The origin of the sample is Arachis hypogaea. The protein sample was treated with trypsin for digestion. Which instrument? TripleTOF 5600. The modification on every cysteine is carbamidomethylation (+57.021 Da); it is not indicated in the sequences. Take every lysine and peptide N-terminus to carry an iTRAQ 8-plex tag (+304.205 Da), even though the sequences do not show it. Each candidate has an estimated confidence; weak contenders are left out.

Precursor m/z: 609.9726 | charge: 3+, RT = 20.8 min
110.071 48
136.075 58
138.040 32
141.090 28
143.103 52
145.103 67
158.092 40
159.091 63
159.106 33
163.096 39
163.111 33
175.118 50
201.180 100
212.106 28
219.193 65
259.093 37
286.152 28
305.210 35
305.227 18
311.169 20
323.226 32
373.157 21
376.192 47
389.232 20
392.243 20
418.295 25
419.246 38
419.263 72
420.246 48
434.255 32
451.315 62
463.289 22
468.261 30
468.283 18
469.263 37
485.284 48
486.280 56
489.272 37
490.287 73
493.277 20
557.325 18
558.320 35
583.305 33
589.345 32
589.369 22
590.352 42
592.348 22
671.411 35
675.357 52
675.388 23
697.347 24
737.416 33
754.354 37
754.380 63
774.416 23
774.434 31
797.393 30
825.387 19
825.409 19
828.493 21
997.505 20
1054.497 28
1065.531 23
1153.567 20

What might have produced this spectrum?
1. YDGGGATQVWLGSGR [99%]

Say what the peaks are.
136.075 immonium Y, 158.092 y1-NH3, 159.091 immonium W, 175.118 y1, 305.210 whole tag, 376.192 y4, 468.283 b1, 489.272 y5, 583.305 b2, 675.357 y6, 697.347 b4, 754.380 b5, 774.434 y7, 825.409 b6, 1054.497 b8, 1153.567 b9

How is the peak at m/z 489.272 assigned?
At m/z 489.272 the ion is y5, which denotes the last 5 residues (LGSGR), charge 1+.

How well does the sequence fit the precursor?
The mass error is -14.1 ppm, as the calculated m/z is 609.9812.

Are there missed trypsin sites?
None.

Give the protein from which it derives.
DUF7906 domain-containing protein (Ahy_A01g001087, A0A445EMB8), residues 248 to 262; the same sequence is also encoded elsewhere (other genes: 1).